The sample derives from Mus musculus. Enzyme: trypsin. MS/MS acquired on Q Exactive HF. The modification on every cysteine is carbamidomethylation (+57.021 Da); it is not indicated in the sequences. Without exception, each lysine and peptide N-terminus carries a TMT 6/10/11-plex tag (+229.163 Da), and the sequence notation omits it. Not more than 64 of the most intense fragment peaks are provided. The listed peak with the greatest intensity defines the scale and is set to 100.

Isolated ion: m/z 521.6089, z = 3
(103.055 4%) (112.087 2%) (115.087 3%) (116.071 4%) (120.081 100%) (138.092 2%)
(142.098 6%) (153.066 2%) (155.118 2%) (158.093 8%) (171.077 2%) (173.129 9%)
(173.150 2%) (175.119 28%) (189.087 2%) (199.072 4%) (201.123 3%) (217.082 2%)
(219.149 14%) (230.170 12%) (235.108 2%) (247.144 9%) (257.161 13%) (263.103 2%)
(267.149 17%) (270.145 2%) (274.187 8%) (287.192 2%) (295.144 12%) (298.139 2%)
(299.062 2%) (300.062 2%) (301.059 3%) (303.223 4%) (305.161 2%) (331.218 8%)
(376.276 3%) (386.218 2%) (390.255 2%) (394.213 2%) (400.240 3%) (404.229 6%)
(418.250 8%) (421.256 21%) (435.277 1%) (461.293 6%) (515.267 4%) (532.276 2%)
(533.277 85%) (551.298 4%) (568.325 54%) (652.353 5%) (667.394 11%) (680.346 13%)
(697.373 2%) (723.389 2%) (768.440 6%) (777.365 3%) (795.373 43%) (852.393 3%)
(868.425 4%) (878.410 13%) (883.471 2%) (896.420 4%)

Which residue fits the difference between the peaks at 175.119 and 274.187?
The distance between the peaks is 99.068, which fits the residue mass of valine (V), 99.068.

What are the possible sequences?
TSDFDTVFFVR (99%)

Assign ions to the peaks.
imm R-17 = 112.087 | imm F = 120.081 | y1-17 = 158.093 | internal-TV-28 = 173.129 | y1 = 175.119 | internal-DT-28 = 189.087 | internal-DT-18 = 199.072 | internal-TV = 201.123 | internal-DT = 217.082 | internal-VF-28 = 219.149 | intact tag = 230.170 | internal-DF-28 = 235.108 | internal-VF = 247.144 | y2-17 = 257.161 | internal-DF = 263.103 | internal-FF-28 = 267.149 | y2 = 274.187 | internal-FF = 295.144 | a1 = 303.223 | b1 = 331.218 | a2 = 390.255 | internal-VFF = 394.213 | b2-18 = 400.240 | y3-17 = 404.229 | b2 = 418.250 | y3 = 421.256 | b3-18 = 515.267 | b3 = 533.277 | y4-17 = 551.298 | y4 = 568.325 | a4 = 652.353 | y5 = 667.394 | b4 = 680.346 | y6 = 768.440 | b5-18 = 777.365 | b5 = 795.373 | a6 = 868.425 | b6-18 = 878.410 | y7 = 883.471 | b6 = 896.420

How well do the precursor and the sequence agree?
Theoretical m/z = 521.6066, thus error = +4.4 ppm.

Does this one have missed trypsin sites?
There are none.